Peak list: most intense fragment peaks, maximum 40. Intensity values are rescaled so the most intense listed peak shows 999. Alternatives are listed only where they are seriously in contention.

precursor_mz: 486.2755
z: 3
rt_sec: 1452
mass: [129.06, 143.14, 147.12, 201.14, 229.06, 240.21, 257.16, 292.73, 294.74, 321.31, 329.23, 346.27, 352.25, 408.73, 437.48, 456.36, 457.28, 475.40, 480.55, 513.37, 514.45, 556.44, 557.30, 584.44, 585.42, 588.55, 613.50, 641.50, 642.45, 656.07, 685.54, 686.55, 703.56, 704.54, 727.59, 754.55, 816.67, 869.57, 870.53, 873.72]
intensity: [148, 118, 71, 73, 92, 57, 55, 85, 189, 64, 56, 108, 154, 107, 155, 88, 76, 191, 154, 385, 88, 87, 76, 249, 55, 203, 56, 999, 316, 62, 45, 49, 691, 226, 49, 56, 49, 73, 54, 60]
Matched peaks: y1 = 147.12, y2-NH3 = 201.14, b4 2+ = 229.06, b5 2+ = 257.16, b6 2+ = 292.73, y5 2+ = 294.74, b7 2+ = 321.31, y3 = 346.27, y6 2+ = 352.25, y7 2+ = 408.73, y8 2+ = 437.48, b4 = 456.36, y4 = 475.40, p-H2O 3+ = 480.55, b5 = 513.37, b5 isotope = 514.45, b11 2+ or a6 = 556.44, b6 = 584.44, b6 isotope = 585.42, y5 = 588.55, b7 = 641.50, b7 isotope = 642.45, b13 2+ = 656.07, y6-H2O = 685.54, y6-NH3 = 686.55, y6 = 703.56, y6 isotope = 704.54, b8 = 754.55, y7 = 816.67, b9 = 869.57, y8 = 873.72
Candidate peptides: {"RVAEGAGIDLEKAK": 0.99}
Formula: C62H109N19O21 | Calculated monoisotopic mass: 1455.8045 Da | Error: +0.1 ppm | Share of listed intensity explained: 88% | Bond coverage: 9 of 13 | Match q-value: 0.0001 | Order not fixed by the main ion series: R1-E4, K12-A13

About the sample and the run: Sample organism: Methylorubrum extorquens PA1. Sample conditions: strain: PA1; material: bacterial cells. Peptides were produced with trypsin as the protease. The fragmentation method was HCD, and the measurements were made on Orbitrap Fusion. MS2 resolution: low (0.5 m/z tolerance).